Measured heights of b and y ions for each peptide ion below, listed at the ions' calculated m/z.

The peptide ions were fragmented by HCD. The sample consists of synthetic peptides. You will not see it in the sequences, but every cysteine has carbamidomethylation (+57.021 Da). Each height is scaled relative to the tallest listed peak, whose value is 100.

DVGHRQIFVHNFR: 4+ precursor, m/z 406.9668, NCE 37
175.119	48	y1
215.103	9	b2
287.148	58	y4++
322.187	30	y2
336.682	7	y5++
347.175	11	b6++
403.717	7	b7++
410.217	3	y6++
436.230	100	y3
451.914	7	y10+++
470.922	9	y11+++
477.251	2	b8++
573.289	98	y4
608.839	8	y9++
672.358	38	y5
677.368	4	y10++
693.343	3	b6
705.879	3	y11++
806.427	3	b7
819.426	16	y6
932.510	2	y7
953.495	2	b8

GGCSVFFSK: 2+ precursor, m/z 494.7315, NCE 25
115.050	9	b2
147.113	20	y1
234.145	25	y2
275.081	29	b3
362.113	3	b4
381.213	23	y3
437.710	77	y7++
461.181	4	b5
466.221	3	y8++
528.282	47	y4
608.250	2	b6
627.350	37	y5
714.382	100	y6
874.413	21	y7

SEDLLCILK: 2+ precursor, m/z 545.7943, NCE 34
147.113	59	y1
217.082	66	b2
260.197	30	y2
332.109	49	b3
373.281	9	y3
445.193	7	b4
533.312	35	y4
646.396	47	y5
759.480	26	y6
874.507	100	y7

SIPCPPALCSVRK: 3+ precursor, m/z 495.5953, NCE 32
147.113	6	y1
201.123	8	b2
325.176	3	y5++
402.282	1	y3
417.237	1	y7++
465.763	16	y8++
489.314	8	y4
514.289	100	y9++
594.305	7	y10++
642.831	5	y11++
649.345	12	y5
762.429	4	y6
833.466	4	y7
930.519	13	y8
1027.572	30	y9

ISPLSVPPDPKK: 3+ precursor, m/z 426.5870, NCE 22
147.113	3	y1
186.634	10	y3++
201.123	38	b2
298.176	10	b3
341.200	69	y6++
372.261	25	y3
411.260	2	b4
434.250	3	y8++
487.287	2	y4
490.792	5	y9++
498.292	7	b5
539.319	100	y10++
582.835	24	y11++
584.340	30	y5
597.361	8	b6
681.393	59	y6
780.461	3	y7
867.493	16	y8
980.578	3	y9

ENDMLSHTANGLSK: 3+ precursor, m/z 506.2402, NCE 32
147.113	25	y1
234.145	40	y2
244.093	5	b2
347.229	4	y3
359.120	3	b3
404.250	11	y4
414.222	69	y8++
457.738	94	y9++
514.280	100	y10++
518.293	21	y5
579.800	36	y11++
589.330	31	y6
637.314	52	y12++
690.378	72	y7
694.335	14	y13++
827.437	20	y8
914.469	25	y9
1027.553	6	y10

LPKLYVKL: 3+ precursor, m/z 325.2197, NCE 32
132.102	20	y1
211.144	4	b2
260.197	100	y2
339.239	49	b3
359.265	25	y3
382.257	7	y6++
430.784	8	y7++
522.329	29	y4
635.413	26	y5
763.508	22	y6

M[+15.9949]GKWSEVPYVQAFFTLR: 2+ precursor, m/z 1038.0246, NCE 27
175.119	3	y1
205.064	4	b2
333.159	18	b3
389.251	3	y3
519.238	16	b4
536.319	4	y4
606.270	3	b5
683.388	4	y5
735.313	9	b6
754.425	5	y6
770.369	16	b13++
778.909	1	y13++
834.381	36	b7
882.483	10	y7
931.434	1	b8
935.996	5	y15++
964.507	2	y16++
981.552	4	y8
1094.498	1	b9
1144.615	3	y9
1193.566	3	b10
1241.668	100	y10
1340.736	17	y11
1469.779	7	y12
1556.811	20	y13
1742.890	15	y14